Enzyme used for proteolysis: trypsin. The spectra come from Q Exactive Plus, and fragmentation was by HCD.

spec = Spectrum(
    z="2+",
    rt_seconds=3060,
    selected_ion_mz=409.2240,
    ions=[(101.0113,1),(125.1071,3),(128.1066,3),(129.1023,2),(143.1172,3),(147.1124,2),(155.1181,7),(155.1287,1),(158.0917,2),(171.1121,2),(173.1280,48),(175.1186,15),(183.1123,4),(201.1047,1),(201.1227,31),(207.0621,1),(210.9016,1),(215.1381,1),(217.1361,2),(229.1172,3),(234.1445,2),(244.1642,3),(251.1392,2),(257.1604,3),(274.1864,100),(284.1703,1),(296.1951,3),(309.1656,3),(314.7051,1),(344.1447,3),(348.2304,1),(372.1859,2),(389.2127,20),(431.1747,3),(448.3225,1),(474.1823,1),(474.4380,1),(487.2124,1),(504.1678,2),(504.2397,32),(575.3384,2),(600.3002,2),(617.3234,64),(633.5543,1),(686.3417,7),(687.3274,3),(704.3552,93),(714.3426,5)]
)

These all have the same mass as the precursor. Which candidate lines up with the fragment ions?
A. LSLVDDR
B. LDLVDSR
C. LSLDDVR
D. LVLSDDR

Chosen: C (LSLDDVR). The b and y ions that match come to 6 for A, 3 for B, 8 for C and 2 for D.

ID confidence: probable, 90%
Competing matches: LSIDDVR [unlikely, 10%]
Peak assignments (top candidate):
274.1864  y2
704.3552  y6
617.3234  y5
173.1280  a2
504.2397  y4
201.1227  b2
389.2127  y3
175.1186  y1
686.3417  y6-H2O
183.1123  b2-H2O
344.1447  internal-LDD
257.1604  y2-NH3
687.3274  y6-NH3
229.1172  internal-LD
431.1747  internal-SLDD
296.1951  b3-H2O
309.1656  y5^2+
600.3002  y5-NH3
158.0917  y1-NH3
372.1859  y3-NH3
487.2124  y4-NH3